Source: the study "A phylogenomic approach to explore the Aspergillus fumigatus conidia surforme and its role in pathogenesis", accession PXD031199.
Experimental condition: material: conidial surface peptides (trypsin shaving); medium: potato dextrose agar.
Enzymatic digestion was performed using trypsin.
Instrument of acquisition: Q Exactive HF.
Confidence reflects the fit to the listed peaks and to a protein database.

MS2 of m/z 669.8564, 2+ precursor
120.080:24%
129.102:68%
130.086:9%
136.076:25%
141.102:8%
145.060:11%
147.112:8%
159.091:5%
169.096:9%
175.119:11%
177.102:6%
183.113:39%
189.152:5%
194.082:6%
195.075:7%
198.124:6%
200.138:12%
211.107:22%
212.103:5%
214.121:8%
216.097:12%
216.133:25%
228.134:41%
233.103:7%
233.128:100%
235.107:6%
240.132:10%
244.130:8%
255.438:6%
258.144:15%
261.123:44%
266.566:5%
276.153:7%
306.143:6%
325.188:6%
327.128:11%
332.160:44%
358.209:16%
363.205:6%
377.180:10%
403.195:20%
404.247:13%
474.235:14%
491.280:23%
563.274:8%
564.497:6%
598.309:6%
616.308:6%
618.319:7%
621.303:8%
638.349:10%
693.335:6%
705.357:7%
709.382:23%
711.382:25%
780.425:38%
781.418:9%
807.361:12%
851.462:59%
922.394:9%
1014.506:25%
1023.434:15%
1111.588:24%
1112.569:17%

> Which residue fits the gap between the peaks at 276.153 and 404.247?
The spacing comes out at 128.094. That corresponds to lysine (K), residue mass 128.095.

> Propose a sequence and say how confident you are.
  LNPYAAAFSKEK, probability 99%

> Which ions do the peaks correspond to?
{"imm F": 120.08, "y1-H2O": 129.10, "y1-NH3": 130.09, "imm Y": 136.08, "y1": 147.11, "a2": 200.14, "b2-NH3": 211.11, "b2": 228.13, "y2-H2O": 258.14, "y2": 276.15, "internal YAA": 306.14, "b3": 325.19, "internal PYA": 332.16, "internal YAAA": 377.18, "internal PYAA": 403.20, "y3": 404.25, "internal PYAAA": 474.24, "y4": 491.28, "internal PYAAAF": 621.30, "y5": 638.35, "y6": 709.38, "y7": 780.43, "y8": 851.46, "y9": 1014.51, "y10": 1111.59}

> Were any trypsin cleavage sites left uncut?
The number of missed sites is 1: after K10.

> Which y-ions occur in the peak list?
y1, y2, y3, y4, y5, y6, y7, y8, y9 and y10.

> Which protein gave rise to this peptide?
60S ribosomal protein uL4 (An09g05180, A0A3F3R4P5, Aspergillus niger), residues 336 to 347; it is shared, with other genes numbering 5.

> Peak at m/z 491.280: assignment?
The signal at m/z 491.280 is annotated y4: the last 4 residues (SKEK), charge 1+.